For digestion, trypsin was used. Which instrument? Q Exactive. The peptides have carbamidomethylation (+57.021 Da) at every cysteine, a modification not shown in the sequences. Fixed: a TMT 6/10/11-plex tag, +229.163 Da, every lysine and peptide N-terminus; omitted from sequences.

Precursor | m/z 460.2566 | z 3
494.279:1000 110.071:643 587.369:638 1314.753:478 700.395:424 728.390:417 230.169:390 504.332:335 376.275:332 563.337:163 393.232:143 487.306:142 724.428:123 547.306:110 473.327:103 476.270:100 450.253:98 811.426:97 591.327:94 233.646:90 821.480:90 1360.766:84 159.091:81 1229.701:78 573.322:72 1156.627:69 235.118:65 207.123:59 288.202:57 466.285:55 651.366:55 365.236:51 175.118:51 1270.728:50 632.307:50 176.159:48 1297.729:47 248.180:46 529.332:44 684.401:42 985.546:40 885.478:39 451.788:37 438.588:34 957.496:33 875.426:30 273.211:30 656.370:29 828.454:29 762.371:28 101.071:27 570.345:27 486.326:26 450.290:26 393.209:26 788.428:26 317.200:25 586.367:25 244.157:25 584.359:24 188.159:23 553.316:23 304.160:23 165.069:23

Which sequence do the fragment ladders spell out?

The 3+ precursor ion, m/z 460.2566, has neutral mass 1377.748 Da.

y-ion series, C-terminus onward, starting at 19.018 (water plus a proton):
y1 376.275: +357.257 = K(+229.16)
y2 504.332: +128.057 = Q
y3 651.366: +147.034 = M(+15.99)
y4 788.428: +137.062 = H
y5 885.478: +97.050 = P
Last y -> MH+ (whole peptide): 493.28 = a gap, perhaps T + Y, after taking off the terminal +229.16

In the b series, reading runs from the N-terminus and begins at a proton (1.007):
b1 393.232: +392.225 = Y with the terminal +229.16
b2 494.279: +101.047 = T
b3 591.327: +97.048 = P
b4 728.390: +137.063 = H
b5 875.426: +147.036 = M(+15.99)
(MH+ - H2O) less the final b ion: 485.32 = a gap, perhaps K(+229.16) + Q

The matching peptide is YTPHM[+15.9949]QK; 1377.748 Da is its calculated mass.

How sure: confident
Fragment ions:
| m/z | ion |
|---|---|
| 494.28 | b2 |
| 110.07 | immonium H |
| 587.37 | y3-CH4SO |
| 700.40 | a4 |
| 728.39 | b4 |
| 230.17 | tag ion |
| 504.33 | y2 |
| 376.28 | y1 |
| 563.34 | a3 |
| 393.23 | b1 |
| 487.31 | y2-NH3 |
| 724.43 | y4-CH4SO |
| 476.27 | b2-H2O |
| 811.43 | b5-CH4SO |
| 591.33 | b3 |
| 821.48 | y5-CH4SO |
| 573.32 | b3-H2O |
| 235.12 | internal-PH |
| 207.12 | internal-PH-CO |
| 466.29 | a2 |
| 651.37 | y3 |
| 365.24 | a1 |
| 885.48 | y5 |
| 875.43 | b5 |
| 101.07 | immonium Q |
| 788.43 | y4 |
| 244.16 | y2-NH3++ |